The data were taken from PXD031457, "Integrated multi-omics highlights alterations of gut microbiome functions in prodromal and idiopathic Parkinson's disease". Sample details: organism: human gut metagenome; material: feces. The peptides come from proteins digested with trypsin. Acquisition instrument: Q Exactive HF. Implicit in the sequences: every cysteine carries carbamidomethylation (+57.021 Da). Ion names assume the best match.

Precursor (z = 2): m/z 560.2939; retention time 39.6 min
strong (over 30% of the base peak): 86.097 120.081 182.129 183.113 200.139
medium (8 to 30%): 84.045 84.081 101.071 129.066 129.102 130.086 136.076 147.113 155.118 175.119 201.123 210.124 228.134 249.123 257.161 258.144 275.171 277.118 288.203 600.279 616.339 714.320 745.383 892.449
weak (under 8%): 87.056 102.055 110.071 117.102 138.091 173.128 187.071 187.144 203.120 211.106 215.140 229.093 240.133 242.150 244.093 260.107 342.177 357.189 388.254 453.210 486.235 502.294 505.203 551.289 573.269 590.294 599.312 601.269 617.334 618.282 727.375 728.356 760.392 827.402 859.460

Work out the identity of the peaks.
84.05 (immonium E-18), 84.08 (immonium K-17), 86.10 (immonium L/I), 87.06 (immonium N), 101.07 (a1), 102.06 (immonium E), 120.08 (immonium F), 129.10 (y1-18), 130.09 (y1-17), 147.11 (y1), 200.14 (a2), 210.12 (b2-18), 211.11 (b2-17), 228.13 (b2), 229.09 (int NN), 242.15 (int LQ), 244.09 (int EN), 249.12 (int FE-28), 257.16 (y2-18), 258.14 (y2-17), 275.17 (y2), 277.12 (int FE), 342.18 (int NNL), 357.19 (b3-18), 388.25 (y3), 486.24 (b4-18), 502.29 (y4), 505.20 (int FENN), 551.29 (prec-18^2), 590.29 (a5), 599.31 (y5-17), 600.28 (b5-18), 616.34 (y5), 618.28 (b5), 714.32 (b6-18), 727.38 (y6-18), 728.36 (y6-17), 745.38 (y6), 827.40 (b7-18), 892.45 (y7)

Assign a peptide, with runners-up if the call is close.
QVFENNLQK [confident]

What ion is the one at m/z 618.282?
m/z 618.282 represents b5, namely the first 5 residues (QVFEN), charge 1+.

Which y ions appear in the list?
y1, y2, y3, y4, y5, y6 and y7.

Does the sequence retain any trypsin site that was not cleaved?
The peptide contains none.